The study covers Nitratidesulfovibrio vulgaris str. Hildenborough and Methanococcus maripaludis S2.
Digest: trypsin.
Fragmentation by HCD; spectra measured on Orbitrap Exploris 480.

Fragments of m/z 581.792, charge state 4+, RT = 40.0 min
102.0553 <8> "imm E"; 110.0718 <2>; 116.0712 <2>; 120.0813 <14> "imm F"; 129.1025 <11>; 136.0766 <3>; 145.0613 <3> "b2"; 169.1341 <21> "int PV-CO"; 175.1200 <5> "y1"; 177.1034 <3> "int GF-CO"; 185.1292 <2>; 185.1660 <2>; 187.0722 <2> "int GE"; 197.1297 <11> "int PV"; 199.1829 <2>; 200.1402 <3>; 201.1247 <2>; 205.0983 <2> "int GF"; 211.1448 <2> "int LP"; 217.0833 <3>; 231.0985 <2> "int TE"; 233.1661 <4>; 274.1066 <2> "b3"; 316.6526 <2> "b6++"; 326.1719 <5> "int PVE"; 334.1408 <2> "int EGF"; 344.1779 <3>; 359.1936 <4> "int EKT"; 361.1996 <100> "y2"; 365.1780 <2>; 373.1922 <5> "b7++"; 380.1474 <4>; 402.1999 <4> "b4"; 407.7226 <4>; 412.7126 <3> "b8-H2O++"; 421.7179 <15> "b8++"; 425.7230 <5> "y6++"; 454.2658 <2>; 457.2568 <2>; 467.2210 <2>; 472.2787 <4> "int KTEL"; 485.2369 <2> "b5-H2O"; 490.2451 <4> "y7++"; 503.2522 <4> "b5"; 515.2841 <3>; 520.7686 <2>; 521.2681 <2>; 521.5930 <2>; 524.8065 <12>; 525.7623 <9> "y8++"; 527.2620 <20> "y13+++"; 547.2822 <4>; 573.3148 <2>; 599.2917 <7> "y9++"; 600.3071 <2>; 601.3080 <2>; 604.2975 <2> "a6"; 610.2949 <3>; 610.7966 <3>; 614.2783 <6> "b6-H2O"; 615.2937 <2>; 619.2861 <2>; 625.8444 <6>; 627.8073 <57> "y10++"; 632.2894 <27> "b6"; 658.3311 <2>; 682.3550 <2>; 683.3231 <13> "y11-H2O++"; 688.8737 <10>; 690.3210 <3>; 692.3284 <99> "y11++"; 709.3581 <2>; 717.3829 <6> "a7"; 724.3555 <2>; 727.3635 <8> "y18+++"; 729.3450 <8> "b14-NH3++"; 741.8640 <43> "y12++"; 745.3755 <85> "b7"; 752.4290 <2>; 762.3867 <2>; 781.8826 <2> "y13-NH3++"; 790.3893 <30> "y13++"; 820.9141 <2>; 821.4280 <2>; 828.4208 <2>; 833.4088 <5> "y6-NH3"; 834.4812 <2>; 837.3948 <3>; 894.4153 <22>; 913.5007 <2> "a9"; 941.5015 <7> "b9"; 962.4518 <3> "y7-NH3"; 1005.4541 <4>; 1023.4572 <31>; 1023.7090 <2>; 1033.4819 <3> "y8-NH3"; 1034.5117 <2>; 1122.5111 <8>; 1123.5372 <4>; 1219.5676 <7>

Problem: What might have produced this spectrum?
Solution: SGEKTELPVEGFAEAFRDWR
Reliability: firm
Other contenders: none in contention

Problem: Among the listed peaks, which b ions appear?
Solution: b2, b3, b4, b5, b6, b7, b8 and b9.

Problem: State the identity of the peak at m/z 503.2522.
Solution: It is b5 at m/z 503.2522: the first 5 residues (SGEKT), charge 1+.

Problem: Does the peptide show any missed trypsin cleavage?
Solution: The chain stayed uncut after K4 and R17, which makes 2.

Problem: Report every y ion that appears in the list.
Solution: y1, y2, y6, y7, y8, y9, y10, y11, y12, y13 and y18.